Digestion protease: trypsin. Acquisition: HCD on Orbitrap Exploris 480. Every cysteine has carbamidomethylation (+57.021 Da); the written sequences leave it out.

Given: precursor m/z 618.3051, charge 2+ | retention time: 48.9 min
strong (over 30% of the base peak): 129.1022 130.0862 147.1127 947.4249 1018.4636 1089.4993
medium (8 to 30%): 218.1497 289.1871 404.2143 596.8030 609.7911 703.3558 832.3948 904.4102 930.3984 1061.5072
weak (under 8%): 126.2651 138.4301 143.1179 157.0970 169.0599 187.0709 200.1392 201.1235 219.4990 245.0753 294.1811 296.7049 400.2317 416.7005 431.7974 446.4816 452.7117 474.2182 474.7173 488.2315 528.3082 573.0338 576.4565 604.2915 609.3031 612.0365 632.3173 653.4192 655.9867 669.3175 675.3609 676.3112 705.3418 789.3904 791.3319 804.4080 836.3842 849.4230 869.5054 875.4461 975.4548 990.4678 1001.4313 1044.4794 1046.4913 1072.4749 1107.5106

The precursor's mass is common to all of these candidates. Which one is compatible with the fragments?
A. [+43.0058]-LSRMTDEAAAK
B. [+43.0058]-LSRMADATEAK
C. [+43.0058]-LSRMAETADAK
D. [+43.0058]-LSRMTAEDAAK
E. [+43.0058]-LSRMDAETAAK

Chosen: D ([+43.0058]-LSRMTAEDAAK). Matched b and y ions per candidate: 13 for A, 8 for B, 11 for C, 17 for D and 11 for E.

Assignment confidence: 0.90
Ions assigned: 129.10 (a1), 130.09 (y1-NH3), 147.11 (y1), 157.10 (b1), 187.07 (internal DA), 200.14 (y2-H2O), 201.12 (y2-NH3), 218.15 (y2), 245.08 (internal ED), 289.19 (y3), 400.23 (b3), 404.21 (y4), 416.70 (b7(2+)), 474.22 (b8(2+)), 474.72 (b8(2+) M+1), 488.23 (y9-NH3(2+)), 604.29 (y6), 609.30 (precursor-H2O(2+)), 609.79 (precursor-NH3(2+)), 632.32 (b5), 675.36 (a6), 703.36 (b6), 705.34 (y7), 804.41 (a7), 832.39 (b7), 836.38 (y8), 930.40 (b8-NH3), 947.42 (b8), 975.45 (y9-NH3), 990.47 (a9), 1001.43 (b9-NH3), 1018.46 (b9), 1061.51 (y10-H2O), 1072.47 (b10-NH3), 1089.50 (b10)